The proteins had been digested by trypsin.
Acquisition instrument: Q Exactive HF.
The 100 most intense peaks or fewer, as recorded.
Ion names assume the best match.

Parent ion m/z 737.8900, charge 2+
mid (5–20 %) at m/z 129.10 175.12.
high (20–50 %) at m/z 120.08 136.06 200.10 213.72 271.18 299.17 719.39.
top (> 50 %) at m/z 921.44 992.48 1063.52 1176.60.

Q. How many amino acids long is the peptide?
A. 15 amino acid residues.

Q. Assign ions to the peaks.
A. 175.12 [y1 +R], 719.39 [y6], 921.44 [y8 +SD], 992.48 [y9 +A], 1063.52 [y10 +A], 1176.60 [y11 +L], 200.10 [b3 +AGA], 299.17 [b4 +V], 271.18 [a4]

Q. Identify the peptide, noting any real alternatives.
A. AGAVLAASDC[+57.0215]SVVVR, 0.99

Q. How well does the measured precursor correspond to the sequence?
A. theoretical_mz=737.8878; error=+3.0 ppm.

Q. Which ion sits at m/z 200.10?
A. Assignment for m/z 200.10: b3, i.e. the first 3 residues (AGA), charge 1+.